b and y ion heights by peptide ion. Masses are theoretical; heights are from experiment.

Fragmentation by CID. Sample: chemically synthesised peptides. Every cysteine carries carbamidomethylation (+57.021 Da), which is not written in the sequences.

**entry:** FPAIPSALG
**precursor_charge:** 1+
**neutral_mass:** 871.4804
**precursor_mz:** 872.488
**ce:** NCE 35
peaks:
  316.166 → 7 <b3>
  429.250 → 18 <b4>
  444.245 → 100 <y5>
  526.302 → 2 <b5>
  557.329 → 10 <y6>
  613.334 → 7 <b6>
  684.372 → 39 <b7>
  725.419 → 5 <y8>
  797.456 → 49 <b8>
$$$$

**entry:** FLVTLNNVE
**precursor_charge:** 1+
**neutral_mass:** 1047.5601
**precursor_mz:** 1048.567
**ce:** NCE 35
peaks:
  360.228 → 9 <b3>
  361.172 → 6 <y3>
  461.276 → 4 <b4>
  475.215 → 8 <y4>
  574.360 → 11 <b5>
  588.299 → 8 <y5>
  688.403 → 17 <b6>
  689.346 → 34 <y6>
  788.415 → 13 <y7>
  802.446 → 22 <b7>
  901.499 → 100 <y8>
$$$$

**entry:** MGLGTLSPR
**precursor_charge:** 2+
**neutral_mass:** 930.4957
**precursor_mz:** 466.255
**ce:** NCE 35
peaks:
  189.069 → 20 <b2>
  272.172 → 25 <y2>
  302.153 → 45 <b3>
  359.175 → 80 <b4>
  372.224 → 20 <y7(2+)>
  400.735 → 5 <y8(2+)>
  460.222 → 15 <b5>
  472.288 → 40 <y4>
  573.307 → 65 <b6>
  630.357 → 100 <y6>
  660.339 → 10 <b7>
  743.441 → 20 <y7>
  800.462 → 35 <y8>
$$$$

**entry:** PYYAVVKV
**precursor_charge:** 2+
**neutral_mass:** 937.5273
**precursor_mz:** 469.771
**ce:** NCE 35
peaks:
  246.181 → 18 <y2>
  261.123 → 39 <b2>
  339.713 → 1 <y6(2+)>
  345.250 → 13 <y3>
  411.231 → 16 <b7(2+)>
  421.245 → 1 <y7(2+)>
  424.187 → 25 <b3>
  444.318 → 12 <y4>
  495.224 → 16 <b4>
  515.355 → 23 <y5>
  594.292 → 37 <b5>
  678.419 → 100 <y6>
  693.361 → 62 <b6>
  821.456 → 10 <b7>
  841.482 → 18 <y7>
$$$$

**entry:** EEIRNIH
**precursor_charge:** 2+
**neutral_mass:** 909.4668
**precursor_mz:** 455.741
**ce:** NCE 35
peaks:
  156.077 → 55 <y1>
  259.092 → 8 <b2>
  269.161 → 4 <y2>
  270.156 → 5 <y4(2+)>
  326.698 → 62 <y5(2+)>
  372.177 → 1 <b3>
  378.206 → 51 <b6(2+)>
  383.204 → 5 <y3>
  391.219 → 13 <y6(2+)>
  539.305 → 9 <y4>
  642.321 → 4 <b5>
  652.389 → 21 <y5>
  755.405 → 100 <b6>
  781.432 → 2 <y6>
$$$$

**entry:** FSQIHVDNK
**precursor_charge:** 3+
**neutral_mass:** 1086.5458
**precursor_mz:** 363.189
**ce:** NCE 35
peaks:
  147.113 → 2 <y1>
  235.108 → 14 <b2>
  261.156 → 44 <y2>
  306.659 → 9 <y5(2+)>
  376.183 → 3 <y3>
  414.206 → 32 <b7(2+)>
  427.230 → 28 <y7(2+)>
  470.746 → 100 <y8(2+)>
  471.227 → 65 <b8(2+)>
  475.251 → 27 <y4>
  476.250 → 17 <b4>
  612.310 → 5 <y5>
  613.309 → 3 <b5>
  725.394 → 3 <y6>
$$$$

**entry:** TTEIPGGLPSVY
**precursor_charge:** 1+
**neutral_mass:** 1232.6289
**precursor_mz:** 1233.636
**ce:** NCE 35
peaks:
  465.234 → 13 <y4>
  578.318 → 3 <y5>
  656.325 → 7 <b7>
  692.361 → 1 <y7>
  769.409 → 49 <b8>
  789.414 → 100 <y8>
  866.462 → 1 <b9>
  902.498 → 9 <y9>
  953.494 → 5 <b10>
  1031.541 → 2 <y10>
  1052.562 → 67 <b11>
$$$$

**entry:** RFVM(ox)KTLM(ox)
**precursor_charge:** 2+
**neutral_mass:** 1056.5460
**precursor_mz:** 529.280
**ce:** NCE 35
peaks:
  166.053 → 48 <y1>
  279.137 → 43 <y2>
  304.177 → 4 <b2>
  339.691 → 7 <b5(2+)>
  380.185 → 17 <y3>
  390.215 → 15 <b6(2+)>
  403.245 → 28 <b3>
  446.757 → 67 <b7(2+)>
  451.230 → 4 <y7(2+)>
  508.280 → 20 <y4>
  550.281 → 39 <b4>
  655.315 → 9 <y5>
  678.376 → 100 <b5>
  754.384 → 4 <y6>
  779.423 → 39 <b6>
  892.507 → 85 <b7>
  901.452 → 7 <y7>
$$$$

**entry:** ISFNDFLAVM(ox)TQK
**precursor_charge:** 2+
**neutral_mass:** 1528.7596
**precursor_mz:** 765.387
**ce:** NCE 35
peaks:
  376.219 → 13 <y3>
  462.235 → 4 <b4>
  523.254 → 68 <y4>
  577.262 → 19 <b5>
  591.795 → 1 <y10(2+)>
  622.323 → 52 <y5>
  665.329 → 32 <y11(2+)>
  693.360 → 100 <y6>
  708.845 → 10 <y12(2+)>
  724.330 → 21 <b6>
  806.444 → 59 <y7>
  837.414 → 19 <b7>
  908.451 → 13 <b8>
  953.512 → 41 <y8>
  1007.520 → 21 <b9>
  1068.539 → 21 <y9>
  1154.555 → 11 <b10>
  1182.582 → 20 <y10>
  1255.603 → 2 <b11>
  1329.651 → 6 <y11>
  1383.661 → 7 <b12>
  1416.683 → 3 <y12>
$$$$

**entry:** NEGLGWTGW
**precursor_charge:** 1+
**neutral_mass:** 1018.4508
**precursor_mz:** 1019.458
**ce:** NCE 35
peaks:
  301.114 → 3 <b3>
  363.166 → 10 <y3>
  414.198 → 11 <b4>
  471.220 → 7 <b5>
  549.246 → 21 <y4>
  606.267 → 33 <y5>
  657.299 → 53 <b6>
  719.351 → 22 <y6>
  758.347 → 68 <b7>
  776.373 → 100 <y7>
  815.368 → 46 <b8>
  905.415 → 18 <y8>
$$$$